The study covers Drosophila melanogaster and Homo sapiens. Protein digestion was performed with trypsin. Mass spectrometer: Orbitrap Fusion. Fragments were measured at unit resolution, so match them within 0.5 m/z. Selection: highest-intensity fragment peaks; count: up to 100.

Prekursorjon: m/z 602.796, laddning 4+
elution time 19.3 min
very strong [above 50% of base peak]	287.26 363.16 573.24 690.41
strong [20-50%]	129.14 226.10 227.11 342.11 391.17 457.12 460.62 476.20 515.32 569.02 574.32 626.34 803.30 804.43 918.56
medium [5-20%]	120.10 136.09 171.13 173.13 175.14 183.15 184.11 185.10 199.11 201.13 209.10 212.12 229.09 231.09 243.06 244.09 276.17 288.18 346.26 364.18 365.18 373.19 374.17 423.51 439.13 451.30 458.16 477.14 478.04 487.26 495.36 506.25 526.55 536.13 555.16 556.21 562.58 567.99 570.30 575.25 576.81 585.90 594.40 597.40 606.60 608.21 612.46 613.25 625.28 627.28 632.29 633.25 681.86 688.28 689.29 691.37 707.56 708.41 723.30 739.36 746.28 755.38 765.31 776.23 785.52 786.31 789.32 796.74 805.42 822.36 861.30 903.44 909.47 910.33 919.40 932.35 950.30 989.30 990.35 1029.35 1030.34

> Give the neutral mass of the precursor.
M = (m/z − 1.00728) × 4 = 2407.155 Da.

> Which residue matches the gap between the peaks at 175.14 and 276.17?
The peaks are 101.03 apart, matching threonine (T) with residue mass 101.05.

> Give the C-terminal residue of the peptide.
Arginine, R.

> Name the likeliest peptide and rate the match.
DKFPNYLHHVQPEDDPLSTR
How sure: near certain, 99%
Competing matches: n/a

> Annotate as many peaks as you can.
imm. F at 120.10; imm. Y at 136.09; y1 at 175.14; b2-H2O at 226.10; b2 at 244.09; y2 at 276.17; y5++ at 287.26; y3 at 363.16; y3 iso1 at 364.18; b3-H2O at 373.19; b3 at 391.17; y4 at 476.20; y4 iso1 at 477.14; y9++ at 515.32; y5-NH3 at 556.21; y5 at 573.24; y5 iso1 at 574.32; b9++ at 576.81; b10++ at 626.34; y6 at 688.28; y6 iso1 at 689.29; b11++ at 690.41; b6 at 765.31; y7-NH3 at 786.31; y7 at 803.30; y14++ at 822.36; b15-H2O++ at 909.47; b15++ at 918.56; y8 at 932.35; y9 at 1029.35; y9 iso1 at 1030.34

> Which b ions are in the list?
b2, b3, b6, b9, b10, b11 and b15.